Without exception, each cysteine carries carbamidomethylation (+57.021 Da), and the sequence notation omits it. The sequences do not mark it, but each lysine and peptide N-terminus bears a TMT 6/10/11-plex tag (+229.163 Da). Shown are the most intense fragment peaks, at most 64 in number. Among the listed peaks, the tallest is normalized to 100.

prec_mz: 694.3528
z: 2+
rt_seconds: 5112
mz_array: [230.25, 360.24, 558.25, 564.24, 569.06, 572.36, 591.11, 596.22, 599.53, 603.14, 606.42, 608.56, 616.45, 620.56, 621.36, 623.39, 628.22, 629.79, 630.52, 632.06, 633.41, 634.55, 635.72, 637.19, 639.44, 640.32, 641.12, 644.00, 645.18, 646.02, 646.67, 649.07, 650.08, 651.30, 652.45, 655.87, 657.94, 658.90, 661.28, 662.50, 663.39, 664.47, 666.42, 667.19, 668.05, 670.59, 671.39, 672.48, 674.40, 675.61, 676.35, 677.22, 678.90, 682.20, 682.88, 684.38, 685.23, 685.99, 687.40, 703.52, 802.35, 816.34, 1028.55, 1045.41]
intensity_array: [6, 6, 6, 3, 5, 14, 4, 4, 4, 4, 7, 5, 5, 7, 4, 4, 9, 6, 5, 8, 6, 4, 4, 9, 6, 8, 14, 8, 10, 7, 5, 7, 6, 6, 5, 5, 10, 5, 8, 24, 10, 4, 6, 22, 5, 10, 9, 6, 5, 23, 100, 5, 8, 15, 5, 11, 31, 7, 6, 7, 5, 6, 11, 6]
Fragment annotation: 360.24 y3, 687.40 y6, 816.34 y7, 1045.41 y10, 572.36 b4, 802.35 b6, 1028.55 b8, 685.23 p-H2O^2+
Best hit: IGGDETPEGQR
Certainty: 75%
Other contenders: another sequence or form, probability 25%
Observed mass: 1386.691 Da

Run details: The sample analysed here came from Rattus norvegicus. Sample details: strain: Han Wistar (RjHan:WI); time: 12 weeks on diet; diet: CDAA and CSAA animals mixed in one TMT plex. Cleaved with trypsin. The instrument in this experiment was Orbitrap Fusion Lumos; ions were fragmented by CID. The fragment scans are low resolution (about ±0.5 m/z).